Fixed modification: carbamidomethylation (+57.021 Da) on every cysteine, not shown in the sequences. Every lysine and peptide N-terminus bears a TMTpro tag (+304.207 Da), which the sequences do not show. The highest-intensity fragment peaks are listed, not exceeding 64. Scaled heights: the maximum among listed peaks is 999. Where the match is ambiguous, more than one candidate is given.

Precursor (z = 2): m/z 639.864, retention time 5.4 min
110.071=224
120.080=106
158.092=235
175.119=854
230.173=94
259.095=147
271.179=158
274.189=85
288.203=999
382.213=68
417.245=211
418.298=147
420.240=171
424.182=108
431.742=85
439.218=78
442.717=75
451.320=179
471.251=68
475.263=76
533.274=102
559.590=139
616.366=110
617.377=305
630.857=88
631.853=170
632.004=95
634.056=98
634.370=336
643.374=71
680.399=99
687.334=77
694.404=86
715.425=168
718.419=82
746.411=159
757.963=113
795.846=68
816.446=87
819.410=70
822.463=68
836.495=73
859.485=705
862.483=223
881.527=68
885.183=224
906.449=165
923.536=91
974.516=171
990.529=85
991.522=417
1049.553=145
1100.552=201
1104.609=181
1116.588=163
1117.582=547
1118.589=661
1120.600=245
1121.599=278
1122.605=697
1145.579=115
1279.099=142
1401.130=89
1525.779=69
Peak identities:
- y1-NH3, 158.092
- y1, 175.119
- y2-NH3, 271.179
- y2, 288.203
- y3, 417.245
- b1, 420.240
- b3-H2O, 616.366
- prec-H2O(2+), 630.857
- b3, 634.370
- b4-H2O, 715.425
- y6, 746.411
- y7, 859.485
- b5, 862.483
- b6, 991.522
- b7, 1104.609
What it could be:
#1 DLTVEELR (0.99)
Modifications: only the fixed ones
Elemental formula: C49[13C]7H96N12[15N]2O19
Theoretical neutral mass: 1277.7152 Da
Matched intensity: 40%
Protein: Ubiquitin-conjugating enzyme E2 variant 3 (UEVLD, Q8IX04)
Residues: 19-26
Residues whose order the peaks leave open: V4-E5

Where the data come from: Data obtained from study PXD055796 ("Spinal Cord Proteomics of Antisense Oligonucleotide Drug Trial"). The sample under study is from Homo sapiens. Conditions of this sample: run type: fraction series; material: spinal cord tissue; extract: high-pH reversed-phase peptide fraction; fraction: 43. The digestion used trypsin. Mass spectrometer: Orbitrap Astral. Fragmentation method: HCD.